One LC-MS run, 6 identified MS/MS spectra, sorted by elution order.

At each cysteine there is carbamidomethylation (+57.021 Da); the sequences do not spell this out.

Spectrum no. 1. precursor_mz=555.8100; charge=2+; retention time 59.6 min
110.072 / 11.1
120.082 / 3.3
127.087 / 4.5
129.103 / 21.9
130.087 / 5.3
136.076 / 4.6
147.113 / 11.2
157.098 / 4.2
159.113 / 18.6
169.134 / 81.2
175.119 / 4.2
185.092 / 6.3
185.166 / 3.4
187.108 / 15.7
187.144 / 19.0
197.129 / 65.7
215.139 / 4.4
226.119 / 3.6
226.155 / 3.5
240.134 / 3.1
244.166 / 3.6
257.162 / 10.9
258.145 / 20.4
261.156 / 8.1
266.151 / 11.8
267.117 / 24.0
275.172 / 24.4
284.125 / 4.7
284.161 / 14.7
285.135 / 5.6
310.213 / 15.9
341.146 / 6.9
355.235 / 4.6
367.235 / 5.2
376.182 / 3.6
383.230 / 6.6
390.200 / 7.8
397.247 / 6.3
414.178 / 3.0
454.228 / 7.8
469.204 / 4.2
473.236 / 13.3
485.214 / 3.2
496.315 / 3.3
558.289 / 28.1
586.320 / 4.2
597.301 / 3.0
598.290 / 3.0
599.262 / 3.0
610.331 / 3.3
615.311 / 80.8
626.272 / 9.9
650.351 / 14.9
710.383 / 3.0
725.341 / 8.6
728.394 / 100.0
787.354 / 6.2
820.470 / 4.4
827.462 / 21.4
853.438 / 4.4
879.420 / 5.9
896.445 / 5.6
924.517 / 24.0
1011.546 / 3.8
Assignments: y1 at 147.113 | y2 at 275.172 | y3 at 390.200 | y5 at 558.289 | y6 at 615.311 | y7 at 728.394 | y8 at 827.462 | y9 at 924.517 | y10 at 1011.546 | b2 at 187.108 | b3 at 284.161 | b4 at 383.230 | b5 at 496.315 | y1-H2O at 129.103 | y1-NH3 at 130.087 | y2-H2O at 257.162 | y2-NH3 at 258.145 | y6-H2O at 597.301 | y7-H2O at 710.383 | b3-H2O at 266.151 | a2 at 159.113 | a4 at 355.235 | internal SP-CO at 157.098 | internal PV-CO at 169.134 | internal SP at 185.092 | internal PV at 197.129 | internal GPA at 226.119 | internal PAD at 284.125 | internal PVL at 310.213 | internal GPAD at 341.146 | internal PVLG at 367.235 | internal SPVL at 397.247
Match: VSPVLGPADQK (0.99)
Formula: C49H83N13O16; Intensity explained: 75%

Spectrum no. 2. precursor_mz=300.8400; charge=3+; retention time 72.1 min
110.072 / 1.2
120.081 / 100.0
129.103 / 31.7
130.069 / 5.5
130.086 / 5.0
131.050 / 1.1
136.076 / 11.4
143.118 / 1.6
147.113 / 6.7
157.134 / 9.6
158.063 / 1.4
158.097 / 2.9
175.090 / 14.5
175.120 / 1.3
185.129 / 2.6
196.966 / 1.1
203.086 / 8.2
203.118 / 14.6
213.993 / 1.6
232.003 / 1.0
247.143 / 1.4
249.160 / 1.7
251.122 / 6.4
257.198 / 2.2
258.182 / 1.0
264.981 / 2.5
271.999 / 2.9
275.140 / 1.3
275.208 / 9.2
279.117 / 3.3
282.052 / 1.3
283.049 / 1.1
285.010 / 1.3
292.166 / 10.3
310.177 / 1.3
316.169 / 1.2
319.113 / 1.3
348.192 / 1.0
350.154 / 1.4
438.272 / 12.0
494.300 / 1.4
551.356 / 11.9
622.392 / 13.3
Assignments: y1 at 147.113 | y2 at 275.208 | y3 at 438.272 | y4 at 551.356 | y5 at 622.392 | b2 at 279.117 | b3 at 350.154 | y1-H2O at 129.103 | y1-NH3 at 130.086 | y2-H2O at 257.198 | y2-NH3 at 258.182 | a2 at 251.122 | internal AL-CO at 157.134 | internal MA-CO at 175.090 | internal AL at 185.129 | internal MA at 203.086 | internal YK at 292.166 | internal MAL at 316.169 | internal ALY at 348.192 | imm(F) at 120.081 | imm(Y) at 136.076
Match: FMALYKK (0.99)
Formula: C44H69N9O9S; Intensity explained: 84%

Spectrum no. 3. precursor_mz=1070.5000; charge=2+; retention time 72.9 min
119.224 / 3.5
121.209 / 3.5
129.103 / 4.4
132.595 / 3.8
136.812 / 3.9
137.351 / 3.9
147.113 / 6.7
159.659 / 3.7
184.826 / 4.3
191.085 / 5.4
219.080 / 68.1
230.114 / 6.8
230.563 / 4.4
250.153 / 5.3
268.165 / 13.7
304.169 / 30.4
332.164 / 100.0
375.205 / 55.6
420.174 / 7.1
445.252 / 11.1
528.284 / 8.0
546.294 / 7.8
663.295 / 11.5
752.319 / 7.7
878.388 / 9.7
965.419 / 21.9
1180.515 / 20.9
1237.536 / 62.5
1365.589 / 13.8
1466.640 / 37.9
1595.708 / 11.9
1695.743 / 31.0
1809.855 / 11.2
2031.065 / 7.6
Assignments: y1 at 147.113 | y3 at 375.205 | y5 at 663.295 | y7 at 878.388 | y8 at 965.419 | y10 at 1180.515 | y11 at 1237.536 | y12 at 1365.589 | y13 at 1466.640 | y15 at 1695.743 | b2 at 219.080 | b3 at 332.164 | b4 at 445.252 | b5 at 546.294 | y1-H2O at 129.103 | b3-CH4SO at 268.165 | b5-H2O at 528.284 | a2 at 191.085 | a3 at 304.169 | internal TQ at 230.114
Match: M(+15.99)ALLTQTQGSQSSQCQPMK (0.99)
Formula: C85H146N26O32S3; Intensity explained: 87%

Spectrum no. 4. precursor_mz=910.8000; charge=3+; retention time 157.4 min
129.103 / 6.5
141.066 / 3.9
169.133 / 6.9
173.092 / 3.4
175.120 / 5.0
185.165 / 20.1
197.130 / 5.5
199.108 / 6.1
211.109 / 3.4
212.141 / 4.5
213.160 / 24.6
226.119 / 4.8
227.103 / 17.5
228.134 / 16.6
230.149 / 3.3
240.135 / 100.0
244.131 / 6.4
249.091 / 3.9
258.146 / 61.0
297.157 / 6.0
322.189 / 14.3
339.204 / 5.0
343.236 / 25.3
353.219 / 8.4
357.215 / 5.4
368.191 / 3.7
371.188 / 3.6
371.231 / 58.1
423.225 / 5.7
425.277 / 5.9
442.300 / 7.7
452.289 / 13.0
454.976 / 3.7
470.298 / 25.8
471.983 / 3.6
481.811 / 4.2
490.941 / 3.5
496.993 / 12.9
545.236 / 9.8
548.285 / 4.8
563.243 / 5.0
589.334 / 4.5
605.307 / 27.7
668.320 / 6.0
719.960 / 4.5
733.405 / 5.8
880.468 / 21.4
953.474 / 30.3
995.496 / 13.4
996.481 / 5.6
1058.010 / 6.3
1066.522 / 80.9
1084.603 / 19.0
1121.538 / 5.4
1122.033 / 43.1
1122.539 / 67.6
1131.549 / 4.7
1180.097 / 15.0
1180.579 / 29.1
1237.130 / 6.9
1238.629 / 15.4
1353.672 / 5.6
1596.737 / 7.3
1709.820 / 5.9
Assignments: y1 at 175.120 | y2 at 322.189 | y3^2 at 226.119 | y4 at 548.285 | y5 at 605.307 | y6 at 733.405 | y7 at 880.468 | y8 at 995.496 | y10 at 1238.629 | y13 at 1596.737 | y14 at 1709.820 | y16^2 at 953.474 | y18^2 at 1066.522 | y20^2 at 1180.097 | b3 at 258.146 | b4 at 371.231 | b5 at 470.298 | y11-H2O^2 at 668.320 | y18-NH3^2 at 1058.010 | y19-H2O^2 at 1121.538 | y19-NH3^2 at 1122.033 | b2-H2O at 141.066 | b3-H2O at 240.135 | b4-H2O at 353.219 | b5-H2O at 452.289 | a3 at 230.149 | a4 at 343.236 | internal PV-CO at 169.133 | internal VI-CO at 185.165 | internal PV at 197.130 | internal PE-CO at 199.108 | internal VI at 213.160 | internal PE at 227.103 | internal VQ at 228.134 | internal DK at 244.131 | internal PEPV at 423.225 | y19-NH3^2 iso1 at 1122.539
Match: GTVIVQPEPVLNEDKDDFKGPEFR selected as M+1 (0.90)
Formula: C122H189N31O40; Intensity explained: 81%

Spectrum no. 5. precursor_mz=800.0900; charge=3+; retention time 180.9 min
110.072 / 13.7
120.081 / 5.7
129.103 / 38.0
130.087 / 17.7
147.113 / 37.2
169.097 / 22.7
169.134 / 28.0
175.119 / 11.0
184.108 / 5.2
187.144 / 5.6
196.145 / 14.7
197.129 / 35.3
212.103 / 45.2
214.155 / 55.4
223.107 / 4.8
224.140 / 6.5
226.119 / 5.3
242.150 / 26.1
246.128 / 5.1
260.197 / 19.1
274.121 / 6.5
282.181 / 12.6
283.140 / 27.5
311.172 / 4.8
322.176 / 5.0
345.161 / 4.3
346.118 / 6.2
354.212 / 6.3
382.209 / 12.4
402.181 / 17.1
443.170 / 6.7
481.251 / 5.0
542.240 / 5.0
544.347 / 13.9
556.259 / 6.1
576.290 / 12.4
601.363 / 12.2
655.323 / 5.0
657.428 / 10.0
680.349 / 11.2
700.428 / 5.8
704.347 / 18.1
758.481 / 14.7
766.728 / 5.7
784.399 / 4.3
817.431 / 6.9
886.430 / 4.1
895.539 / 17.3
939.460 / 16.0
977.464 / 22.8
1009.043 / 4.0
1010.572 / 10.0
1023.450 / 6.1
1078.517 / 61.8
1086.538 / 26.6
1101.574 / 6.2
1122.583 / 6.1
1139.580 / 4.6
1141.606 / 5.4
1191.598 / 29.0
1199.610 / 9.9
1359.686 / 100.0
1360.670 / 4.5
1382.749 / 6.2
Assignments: y1 at 147.113 | y2 at 260.197 | y3^2 at 187.144 | y5 at 544.347 | y6 at 657.428 | y7 at 758.481 | y8 at 895.539 | y9 at 1010.572 | y12 at 1382.749 | y17^2 at 1009.043 | y19^2 at 1101.574 | b2 at 197.129 | b3 at 311.172 | b4 at 382.209 | b5 at 542.240 | b6 at 655.323 | y1-H2O at 129.103 | y1-NH3 at 130.087 | y10-NH3 at 1122.583 | a2 at 169.134 | a4 at 354.212 | internal PNA at 283.140 | internal ACL at 345.161 | internal NAC at 346.118 | internal PNAC at 443.170 | internal PNACL at 556.259 | imm(H) at 110.072 | imm(F) at 120.081
Match: VPNACLFTIN(+0.98)KEDHTLGNIIK (0.98)
Formula: C106H172N28O33S; Intensity explained: 38%

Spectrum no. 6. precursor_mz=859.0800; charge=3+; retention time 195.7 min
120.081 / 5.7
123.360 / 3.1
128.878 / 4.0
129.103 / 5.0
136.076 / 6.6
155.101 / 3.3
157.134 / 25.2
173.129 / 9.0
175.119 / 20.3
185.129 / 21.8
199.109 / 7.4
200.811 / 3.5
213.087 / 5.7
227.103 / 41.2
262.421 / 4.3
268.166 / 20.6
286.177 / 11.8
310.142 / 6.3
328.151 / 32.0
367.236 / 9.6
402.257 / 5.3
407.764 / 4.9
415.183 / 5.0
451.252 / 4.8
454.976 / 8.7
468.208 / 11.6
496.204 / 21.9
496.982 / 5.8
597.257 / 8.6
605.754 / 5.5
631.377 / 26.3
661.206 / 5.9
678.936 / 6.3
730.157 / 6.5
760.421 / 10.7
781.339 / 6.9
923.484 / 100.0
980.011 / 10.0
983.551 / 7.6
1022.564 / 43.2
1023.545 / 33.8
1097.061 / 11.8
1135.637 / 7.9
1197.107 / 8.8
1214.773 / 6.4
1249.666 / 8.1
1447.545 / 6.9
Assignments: y1 at 175.119 | y5 at 631.377 | y6 at 760.421 | y7 at 923.484 | y9 at 1135.637 | b5 at 496.204 | b6 at 597.257 | a5 at 468.208 | internal PET-H2O at 310.142 | internal PET at 328.151 | internal SPET at 415.183 | imm(Y) at 136.076
Match: (-17.03)-QASPETSASPDGSQNLVYETELLR (0.90)
Formula: C109H171N29O43; Intensity explained: 40%

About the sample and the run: Organism(s): Homo sapiens. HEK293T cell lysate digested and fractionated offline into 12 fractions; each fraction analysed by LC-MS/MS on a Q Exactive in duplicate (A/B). Sample conditions: strain: HEK293T; material: cells; method: Q Exactive, data-dependent MS/MS. The sample was digested using trypsin. Ion dissociation was performed by HCD.